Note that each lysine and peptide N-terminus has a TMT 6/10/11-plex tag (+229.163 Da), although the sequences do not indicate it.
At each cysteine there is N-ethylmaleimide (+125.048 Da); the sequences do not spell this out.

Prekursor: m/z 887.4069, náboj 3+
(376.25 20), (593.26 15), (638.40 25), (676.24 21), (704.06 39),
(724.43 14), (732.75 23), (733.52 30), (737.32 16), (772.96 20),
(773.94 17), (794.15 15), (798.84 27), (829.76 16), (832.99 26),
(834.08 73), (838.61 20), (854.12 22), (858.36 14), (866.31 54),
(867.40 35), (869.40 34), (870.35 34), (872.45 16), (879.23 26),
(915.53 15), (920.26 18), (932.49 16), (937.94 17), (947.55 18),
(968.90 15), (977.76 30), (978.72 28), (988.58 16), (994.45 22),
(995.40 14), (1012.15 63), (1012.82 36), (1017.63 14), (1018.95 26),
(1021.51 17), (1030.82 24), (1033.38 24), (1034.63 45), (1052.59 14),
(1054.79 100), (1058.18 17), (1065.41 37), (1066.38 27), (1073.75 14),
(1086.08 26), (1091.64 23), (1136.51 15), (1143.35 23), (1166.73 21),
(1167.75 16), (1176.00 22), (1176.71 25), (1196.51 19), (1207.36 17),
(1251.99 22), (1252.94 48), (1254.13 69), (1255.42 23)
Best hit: ETM(ox)CSSMNPIMAQCFDK
Estimated confidence: 85%
Not ruled out: ETMCSSM(ox)NPIMAQCFDK, probability 10%
Modified residues: oxidation on M3 | Elemental formula: C106[13C]8H180N24[15N]2O36S5 | Mass error: +4.6 ppm | Explained intensity: 30% | Cleavages seen: 9 of 16 | Source protein: Unconventional myosin-Ic (Myo1c, Q9WTI7) | Location: 572-588 | Species: Mus musculus | Residues the ladder does not order: E1-S5, S6-N8, F15-D16
Matched peaks (first sequence): 376.25 (y1), 638.40 (y3), 676.24 (b9^2), 704.06 (y9^2), 732.75 (b10^2), 834.08 (b12^2), 866.31 (y4), 867.40 (y4 isotope), 870.35 (y12^2), 994.45 (y5), 995.40 (y5 isotope), 1012.15 (b14^2), 1065.41 (y6), 1066.38 (y6 isotope), 1196.51 (y7)

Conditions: The sample originates from Mus musculus. Tissue homogenized with TCEP and iodoacetamide or NEM alkylation, LysC/trypsin digestion, C18 SPE; nanoLC C18 180 min gradient, data-dependent MS/MS on Orbitrap (Fusion/Velos), some experiments with TMT SPS-MS3 quantitation. Proteolysis was carried out with trypsin. Spectra were acquired by CID fragmentation; the instrument was LTQ Orbitrap Velos. Fragments were measured at unit resolution, so match them within 0.5 m/z.